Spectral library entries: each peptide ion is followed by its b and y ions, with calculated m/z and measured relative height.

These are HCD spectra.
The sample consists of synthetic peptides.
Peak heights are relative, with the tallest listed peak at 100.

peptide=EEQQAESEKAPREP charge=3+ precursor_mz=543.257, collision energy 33
116.071 4 y1
249.637 4 y4^2
259.092 7 b2
285.156 2 y5^2
349.203 8 y6^2
387.151 2 b3
401.214 3 y3
413.725 3 y7^2
457.241 41 y8^2
498.267 63 y4
521.762 35 y9^2
557.280 100 y10^2
569.304 39 y5
621.310 42 y11^2
685.339 20 y12^2
697.399 15 y6
749.860 4 y13^2
826.442 4 y7
913.474 9 y8
1042.516 4 y9
1113.553 3 y10

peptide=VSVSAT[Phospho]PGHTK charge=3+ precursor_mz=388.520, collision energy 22
147.113 9 y1
187.108 100 b2
248.160 9 y2
270.150 30 y5^2
385.219 6 y3
396.176 8 y7^2
439.692 93 y8^2
442.241 6 y4
489.226 58 y9^2
532.742 57 y10^2
539.294 65 y5
720.308 15 y6
791.345 22 y7
878.377 72 y8

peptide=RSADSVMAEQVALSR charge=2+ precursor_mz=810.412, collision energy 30
175.119 25 y1
244.140 2 b2
262.151 5 y2
315.178 5 b3
375.235 6 y3
409.695 2 b8^2
430.204 100 b4
446.272 2 y4
474.216 8 b9^2
517.237 2 b5
538.245 9 b10^2
545.341 2 y5
587.780 8 b11^2
616.305 5 b6
623.298 2 b12^2
673.399 13 y6
747.345 11 b7
818.383 7 b8
873.479 7 y8
947.425 14 b9
1004.519 8 y9
1075.484 8 b10
1103.588 2 y10
1174.552 6 b11
1190.620 60 y11
1245.589 7 b12
1445.705 5 b14
1463.716 8 y14